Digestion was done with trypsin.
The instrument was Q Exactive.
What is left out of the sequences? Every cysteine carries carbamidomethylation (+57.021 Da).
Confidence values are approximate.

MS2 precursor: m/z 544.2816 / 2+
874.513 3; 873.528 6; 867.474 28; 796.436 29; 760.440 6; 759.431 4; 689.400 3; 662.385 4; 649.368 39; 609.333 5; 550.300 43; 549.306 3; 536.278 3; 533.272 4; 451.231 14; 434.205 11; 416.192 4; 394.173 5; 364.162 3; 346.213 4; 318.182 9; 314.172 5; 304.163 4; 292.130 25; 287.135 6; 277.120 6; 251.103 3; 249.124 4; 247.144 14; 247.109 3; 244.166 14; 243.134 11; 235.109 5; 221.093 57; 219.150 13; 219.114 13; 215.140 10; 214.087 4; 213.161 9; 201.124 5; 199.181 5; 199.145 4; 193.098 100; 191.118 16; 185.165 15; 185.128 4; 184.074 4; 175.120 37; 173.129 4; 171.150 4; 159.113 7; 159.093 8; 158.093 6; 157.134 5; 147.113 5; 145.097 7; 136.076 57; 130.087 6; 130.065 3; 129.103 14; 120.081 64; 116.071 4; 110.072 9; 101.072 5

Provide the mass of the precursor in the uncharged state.
1086.549 Da, the result of (m/z minus 1.00728) times 2.

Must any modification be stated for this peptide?
The answer is no.

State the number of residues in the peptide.
Its length is 9 residues.

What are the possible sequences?
GYAFVVFER (confidence 0.99)

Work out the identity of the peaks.
y1 175.120, y2 304.163, y3 451.231, y4 550.300, y5 649.368, y6 796.436, y7 867.474, b2 221.093, b3 292.130, y1-NH3 158.093, y2-NH3 287.135, y3-NH3 434.205, y4-NH3 533.272, a2 193.098, internal VV-CO 171.150, internal AF-CO 191.118, internal VV 199.145, internal AF 219.114, internal FV-CO 219.150, internal YA 235.109, internal FV 247.144, internal FE-CO 249.124, internal FE 277.120, internal AFV 318.182, internal FVV 346.213, imm F 120.081, imm Y 136.076

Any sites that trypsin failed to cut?
No, none.